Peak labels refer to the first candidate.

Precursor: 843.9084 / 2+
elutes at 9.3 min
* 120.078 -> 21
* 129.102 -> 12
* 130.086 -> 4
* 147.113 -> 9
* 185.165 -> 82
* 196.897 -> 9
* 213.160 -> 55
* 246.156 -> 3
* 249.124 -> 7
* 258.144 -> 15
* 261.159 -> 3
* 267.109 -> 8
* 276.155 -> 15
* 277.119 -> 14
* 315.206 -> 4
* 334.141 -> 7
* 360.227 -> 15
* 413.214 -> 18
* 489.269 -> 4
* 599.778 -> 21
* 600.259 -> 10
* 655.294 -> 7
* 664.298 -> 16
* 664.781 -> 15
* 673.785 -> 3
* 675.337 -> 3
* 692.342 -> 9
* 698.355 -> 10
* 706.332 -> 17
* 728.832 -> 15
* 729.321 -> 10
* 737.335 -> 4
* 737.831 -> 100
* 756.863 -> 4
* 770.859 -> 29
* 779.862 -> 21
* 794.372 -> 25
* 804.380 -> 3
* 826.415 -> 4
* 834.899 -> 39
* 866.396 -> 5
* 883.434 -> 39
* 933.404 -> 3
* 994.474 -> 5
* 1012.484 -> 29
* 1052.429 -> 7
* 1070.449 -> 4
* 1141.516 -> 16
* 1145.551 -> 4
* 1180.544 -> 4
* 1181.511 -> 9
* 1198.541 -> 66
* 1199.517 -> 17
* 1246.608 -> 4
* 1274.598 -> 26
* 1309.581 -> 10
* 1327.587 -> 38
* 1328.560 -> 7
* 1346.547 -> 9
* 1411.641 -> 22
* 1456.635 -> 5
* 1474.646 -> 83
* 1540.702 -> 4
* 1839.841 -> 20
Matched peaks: {"120.078": "F immonium", "129.102": "y1-H2O", "130.086": "y1-NH3", "147.113": "y1", "185.165": "a2", "213.160": "b2", "249.124": "int(FE-CO)", "258.144": "y2-H2O", "261.159": "int(IF)", "267.109": "int(EH)", "276.155": "y2", "277.119": "int(FE)", "334.141": "int(FEG)", "360.227": "b3", "413.214": "y3", "489.269": "b4", "599.778": "y10²⁺", "655.294": "y11-H2O²⁺", "664.298": "y11²⁺", "675.337": "b6", "698.355": "y5", "706.332": "b12²⁺", "728.832": "y12-H2O²⁺", "729.321": "y12-NH3²⁺", "737.831": "y12²⁺", "770.859": "b13²⁺", "794.372": "y13²⁺", "804.380": "b7", "826.415": "y6", "834.899": "p-H2O²⁺", "866.396": "y7-NH3", "883.434": "y7", "994.474": "y8-H2O", "1012.484": "y8", "1141.516": "y9", "1145.551": "b10", "1180.544": "y10-H2O", "1181.511": "y10-NH3", "1198.541": "y10", "1246.608": "a11", "1274.598": "b11", "1309.581": "y11-H2O", "1327.587": "y11", "1411.641": "b12", "1456.635": "y12-H2O", "1474.646": "y12", "1540.702": "b13"}
Best match: VIFEGEEGQREHEK (99%)
Precursor mass error: +0.8 ppm; Bond coverage: 13 of 13; Source protein: Valine--tRNA ligase, mitochondrial (SMACR_05409, A0A8S8ZMW2); Protein positions: 562-575; Observed mass: 1685.802 Da; Order not fixed by the main ion series: none

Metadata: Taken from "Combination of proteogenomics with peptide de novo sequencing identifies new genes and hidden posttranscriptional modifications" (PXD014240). Species: Sordaria macrospora. Recorded for this sample: strain: R19027 (wild type); genotype: wild type; genome: PRJNA391581; material: mycelium; time: 7 days; medium: BMM liquid medium; method: trypsin digestion, pH 8. Enzyme: trypsin.